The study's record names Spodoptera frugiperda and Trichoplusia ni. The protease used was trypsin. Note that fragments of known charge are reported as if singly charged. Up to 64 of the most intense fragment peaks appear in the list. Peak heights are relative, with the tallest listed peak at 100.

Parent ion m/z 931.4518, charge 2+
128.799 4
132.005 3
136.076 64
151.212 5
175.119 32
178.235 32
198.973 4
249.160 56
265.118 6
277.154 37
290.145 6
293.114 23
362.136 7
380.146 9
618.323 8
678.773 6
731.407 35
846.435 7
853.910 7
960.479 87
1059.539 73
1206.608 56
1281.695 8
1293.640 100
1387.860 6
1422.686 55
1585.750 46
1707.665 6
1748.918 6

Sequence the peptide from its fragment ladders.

Precursor: m/z 931.4518; charge: 2+; neutral mass: 1860.889 Da.

y-ion ladder, read starting at the C-terminus, from H2O plus a proton (19.018):
y1 175.119: +156.101 = R
y2 290.145: +115.026 = D
y ion 618.323: +328.178 = residues left unassigned
y ion 731.407: +113.084 = L/I
y ion 846.435: +115.028 = D
y ion 960.479: +114.044 = N
y ion 1059.539: +99.060 = V
y ion 1206.608: +147.069 = F
y ion 1293.640: +87.032 = S
y ion 1422.686: +129.046 = E
y ion 1585.750: +163.064 = Y
How far from the last y ion to MH+? 276.15 = a gap consistent with L/I + Y

These singly charged ions give only part of the sequence: [276.15 Da]YESFVNDL[328.178 Da]DR. L is written for L/I.

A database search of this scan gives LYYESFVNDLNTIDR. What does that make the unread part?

LY weighs 276.147, for the gap of 276.15.
NTI weighs 328.175, for the gap of 328.178.
Total: 1860.889 Da calculated, 1860.889 Da from the precursor.

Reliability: confident, 99%
Interpreted peaks: 1293.640: y11+, 960.479: y8+, 1059.539: y9+, 136.076: immonium Y, 249.160: a2+, 1206.608: y10+, 1422.686: y12+, 1585.750: y13+, 277.154: b2+, 731.407: y6+, 175.119: y1+, 293.114: int. YE, 380.146: int. YES, 618.323: y5+, 846.435: y7+, 362.136: int. YES-H2O, 265.118: int. YE-CO, 290.145: y2+